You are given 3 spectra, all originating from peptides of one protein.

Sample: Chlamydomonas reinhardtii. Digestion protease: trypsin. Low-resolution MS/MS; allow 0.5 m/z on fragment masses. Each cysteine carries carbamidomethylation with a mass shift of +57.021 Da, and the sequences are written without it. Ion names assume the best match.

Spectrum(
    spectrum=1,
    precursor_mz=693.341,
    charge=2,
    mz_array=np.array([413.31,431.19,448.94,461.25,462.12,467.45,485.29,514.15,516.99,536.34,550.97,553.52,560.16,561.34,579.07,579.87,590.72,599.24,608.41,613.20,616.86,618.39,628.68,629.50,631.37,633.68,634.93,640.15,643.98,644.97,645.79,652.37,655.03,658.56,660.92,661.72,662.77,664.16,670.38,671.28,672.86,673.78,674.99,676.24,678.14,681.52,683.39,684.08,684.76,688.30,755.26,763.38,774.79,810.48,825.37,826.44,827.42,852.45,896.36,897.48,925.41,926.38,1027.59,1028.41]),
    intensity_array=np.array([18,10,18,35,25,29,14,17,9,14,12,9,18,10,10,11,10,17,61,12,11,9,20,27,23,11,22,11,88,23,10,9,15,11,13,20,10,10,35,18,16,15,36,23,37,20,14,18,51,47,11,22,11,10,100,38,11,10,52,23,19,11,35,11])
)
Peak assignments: 461.25 (y4); 560.16 (y5); 631.37 (y6); 688.30 (y7); 825.37 (y8); 896.36 (y9); 448.94 (y9^2); 1027.59 (y10); 579.87 (y11^2); 608.41 (y12^2); 643.98 (y13^2); 755.26 (b8); 925.41 (b10); 684.76 (prec-H2O^2); 897.48 (y9 M+1); 926.38 (b10 M+1); 1028.41 (y10 M+1)
Possible sequences: {"VAGMMAHGAVGQTR": "very high, 99%"}

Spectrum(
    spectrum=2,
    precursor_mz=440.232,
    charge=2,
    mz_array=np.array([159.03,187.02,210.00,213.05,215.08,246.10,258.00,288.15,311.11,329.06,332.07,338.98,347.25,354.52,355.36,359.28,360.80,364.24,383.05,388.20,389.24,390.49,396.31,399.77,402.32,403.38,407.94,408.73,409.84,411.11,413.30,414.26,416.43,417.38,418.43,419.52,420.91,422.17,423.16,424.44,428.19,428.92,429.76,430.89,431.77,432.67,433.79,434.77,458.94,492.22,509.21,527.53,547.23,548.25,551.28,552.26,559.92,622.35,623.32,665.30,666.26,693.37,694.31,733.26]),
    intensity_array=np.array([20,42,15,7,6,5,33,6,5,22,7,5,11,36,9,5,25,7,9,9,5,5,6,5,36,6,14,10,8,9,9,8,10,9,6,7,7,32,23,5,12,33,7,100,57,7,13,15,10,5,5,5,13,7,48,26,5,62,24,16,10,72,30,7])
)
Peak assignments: 246.10 (y2); 388.20 (y4); 551.28 (y5); 622.35 (y6); 693.37 (y7); 347.25 (y7^2); 187.02 (b2); 258.00 (b3); 329.06 (b4); 492.22 (b5); 733.26 (b8); 311.11 (b4-H2O); 159.03 (a2); 430.89 (prec-H2O^2); 623.32 (y6 M+1); 694.31 (y7 M+1)
Possible sequences: {"DAAAYAAVK": "very high, 99%"}

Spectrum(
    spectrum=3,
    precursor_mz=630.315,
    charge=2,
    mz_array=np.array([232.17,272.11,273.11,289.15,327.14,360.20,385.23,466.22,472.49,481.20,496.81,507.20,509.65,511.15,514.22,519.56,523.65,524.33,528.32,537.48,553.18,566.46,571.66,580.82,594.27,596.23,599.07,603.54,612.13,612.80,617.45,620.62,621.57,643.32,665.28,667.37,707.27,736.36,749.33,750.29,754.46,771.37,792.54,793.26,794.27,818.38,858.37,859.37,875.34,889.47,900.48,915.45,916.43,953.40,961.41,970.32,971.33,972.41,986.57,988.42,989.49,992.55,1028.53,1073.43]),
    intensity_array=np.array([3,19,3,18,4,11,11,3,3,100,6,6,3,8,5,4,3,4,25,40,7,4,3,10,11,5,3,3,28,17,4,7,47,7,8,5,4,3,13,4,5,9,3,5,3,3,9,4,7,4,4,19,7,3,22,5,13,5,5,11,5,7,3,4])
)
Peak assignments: 272.11 (y2); 385.23 (y3); 514.22 (y4); 643.32 (y5); 771.37 (y6); 858.37 (y7); 915.45 (y8); 986.57 (y9); 1073.43 (y10); 537.48 (y10^2); 580.82 (y11^2); 875.34 (b9); 988.42 (b10); 528.32 (y10-H2O^2); 327.14 (b4-H2O); 971.33 (b10-NH3); 621.57 (prec-H2O^2); 859.37 (y7 M+1); 916.43 (y8 M+1); 972.41 (b10-NH3 M+1); 989.49 (b10 M+1)
Possible sequences: {"VSSAGSQEELPR": "very high, 99%"}

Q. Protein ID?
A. PKD/Chitinase domain-containing protein (CHLRE_09g396750v5, A0A2K3DD47).

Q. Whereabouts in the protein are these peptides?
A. VAGMMAHGAVGQTR (1248-1261), VSSAGSQEELPR (1398-1409), DAAAYAAVK (1451-1459).

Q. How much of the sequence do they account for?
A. Of 1465 residues, they cover 35 (2%).